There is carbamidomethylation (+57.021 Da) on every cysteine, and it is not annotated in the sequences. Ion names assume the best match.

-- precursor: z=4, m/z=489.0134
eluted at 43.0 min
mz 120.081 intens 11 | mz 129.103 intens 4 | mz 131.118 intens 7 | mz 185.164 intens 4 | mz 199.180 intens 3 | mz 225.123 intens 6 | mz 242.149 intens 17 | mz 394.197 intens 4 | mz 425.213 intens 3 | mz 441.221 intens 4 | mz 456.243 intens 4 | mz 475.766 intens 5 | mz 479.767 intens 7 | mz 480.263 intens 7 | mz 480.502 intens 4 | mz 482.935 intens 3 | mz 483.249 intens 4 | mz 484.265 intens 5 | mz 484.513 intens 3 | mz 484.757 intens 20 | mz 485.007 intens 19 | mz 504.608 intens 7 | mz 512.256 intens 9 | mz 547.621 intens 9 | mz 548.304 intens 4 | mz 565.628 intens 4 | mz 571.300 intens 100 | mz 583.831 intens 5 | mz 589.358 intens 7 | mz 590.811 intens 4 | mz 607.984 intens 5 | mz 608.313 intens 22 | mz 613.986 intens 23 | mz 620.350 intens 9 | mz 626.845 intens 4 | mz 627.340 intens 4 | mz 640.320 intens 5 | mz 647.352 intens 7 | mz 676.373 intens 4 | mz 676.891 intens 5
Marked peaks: {"571.300": "y15+++", "613.986": "y16+++", "484.757": "precursor-NH3++++", "485.007": "precursor-NH3++++ isotope", "242.149": "b2", "120.081": "imm F", "512.256": "y4", "547.621": "y14+++", "504.608": "y13+++", "225.123": "b2-NH3", "640.320": "y5", "583.831": "b11++", "394.197": "y6++", "441.221": "y3", "548.304": "b10++", "484.513": "precursor-H2O++++"}
Match: LQAELRAELAAFQAEHR
Estimated confidence: 99%
PTMs: none
Formula: C85H137N27O26
Theoretical neutral mass: 1952.0228 Da
Error: +0.9 ppm
Matched intensity: 65%
Bonds covered: 9 of 16

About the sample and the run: The data were collected using HCD fragmentation. The sample consists of synthetic peptides.